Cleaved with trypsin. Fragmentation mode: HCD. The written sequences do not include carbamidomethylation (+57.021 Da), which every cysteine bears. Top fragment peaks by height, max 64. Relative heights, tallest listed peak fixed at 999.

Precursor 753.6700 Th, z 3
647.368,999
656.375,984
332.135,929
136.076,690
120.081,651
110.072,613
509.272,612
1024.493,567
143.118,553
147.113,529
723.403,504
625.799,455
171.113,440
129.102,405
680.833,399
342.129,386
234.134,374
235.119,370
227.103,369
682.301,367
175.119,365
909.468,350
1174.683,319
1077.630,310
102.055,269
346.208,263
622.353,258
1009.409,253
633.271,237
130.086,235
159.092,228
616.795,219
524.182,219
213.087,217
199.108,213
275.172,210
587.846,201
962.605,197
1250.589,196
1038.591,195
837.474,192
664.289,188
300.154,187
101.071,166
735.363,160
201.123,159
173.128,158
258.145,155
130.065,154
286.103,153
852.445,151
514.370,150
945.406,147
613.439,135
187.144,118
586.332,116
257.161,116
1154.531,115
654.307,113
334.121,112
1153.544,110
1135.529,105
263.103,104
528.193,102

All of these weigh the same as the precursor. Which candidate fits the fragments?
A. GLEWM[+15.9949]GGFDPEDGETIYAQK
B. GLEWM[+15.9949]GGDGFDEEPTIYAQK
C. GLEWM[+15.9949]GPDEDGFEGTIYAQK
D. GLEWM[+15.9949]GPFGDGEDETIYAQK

Best fit: A
In terms of matched b and y ions, the counts are 16 for A, 9 for B, 10 for C and 11 for D.

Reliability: 0.99
Marked peaks:
mz,ion
101.071,Imm-Q
102.055,Imm-E
120.081,Imm-F
129.102,y_1-H2O
130.086,y_1-NH3
136.076,Imm-Y
143.118,a_2
147.113,y_1
159.092,Imm-W
171.113,b_2
199.108,internal PE-CO
213.087,internal DP
227.103,internal PE
257.161,y_2-H2O
258.145,y_2-NH3
263.103,internal FD
275.172,y_2
300.154,b_3
334.121,internal WM[+15.9949]
342.129,internal DPE
346.208,y_3
509.272,y_4
528.193,internal PEDGE
616.795,y_11-H2O++
622.353,y_5
625.799,y_11++
633.271,b_5
723.403,y_6
852.445,y_7
909.468,y_8
945.406,b_9-CH4SO
1009.409,b_9
1024.493,y_9
1135.529,y_10-H2O
1153.544,y_10
1250.589,y_11